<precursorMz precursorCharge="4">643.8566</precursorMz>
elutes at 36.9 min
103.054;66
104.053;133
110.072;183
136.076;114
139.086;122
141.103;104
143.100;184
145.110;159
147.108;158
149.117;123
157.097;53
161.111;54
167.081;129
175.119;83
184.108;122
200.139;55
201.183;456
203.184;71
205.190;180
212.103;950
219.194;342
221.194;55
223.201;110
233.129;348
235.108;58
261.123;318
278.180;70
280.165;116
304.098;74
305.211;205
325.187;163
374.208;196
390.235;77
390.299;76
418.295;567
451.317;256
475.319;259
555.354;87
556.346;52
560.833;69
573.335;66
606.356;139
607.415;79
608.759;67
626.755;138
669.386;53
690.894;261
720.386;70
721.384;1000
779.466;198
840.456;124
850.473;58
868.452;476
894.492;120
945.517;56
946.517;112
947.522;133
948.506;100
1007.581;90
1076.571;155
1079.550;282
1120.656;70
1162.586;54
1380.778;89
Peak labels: [(451.317, "y1"), (607.415, "y2"), (779.466, "y4"), (390.235, "y4(2+)"), (894.492, "y5"), (1007.581, "y6"), (1120.656, "y7"), (560.833, "y7(2+)"), (1380.778, "y9"), (690.894, "y9(2+)"), (418.295, "b1"), (475.319, "b2"), (606.356, "b3"), (721.384, "b4"), (868.452, "b5"), (1079.550, "b7"), (390.299, "a1"), (840.456, "a5"), (304.098, "int. GMD"), (325.187, "int. PNL"), (374.208, "int. LPY"), (104.053, "immonium M"), (136.076, "immonium Y"), (305.211, "cleaved tag")]
Best candidate: [iTRAQ8plex]-LGMDFPNLPYLIDGDRK[iTRAQ8plex], probability 0.99
Modifications: an iTRAQ 8-plex tag on the N-terminus and an iTRAQ 8-plex tag on K17
Molecular formula: C103[13C]14H186N28[15N]2O32S
Monoisotopic mass: 2571.3981 Da
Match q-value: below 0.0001
Source protein: glutathione transferase (A0A3Q1EE70)
Protein positions: 180-196
Measured neutral mass: 2571.397 Da

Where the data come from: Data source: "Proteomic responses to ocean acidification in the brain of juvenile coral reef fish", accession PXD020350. Material from Acanthochromis polyacanthus was analysed. The proteins underwent trypsin digestion. For these measurements the instrument was Q Exactive HF.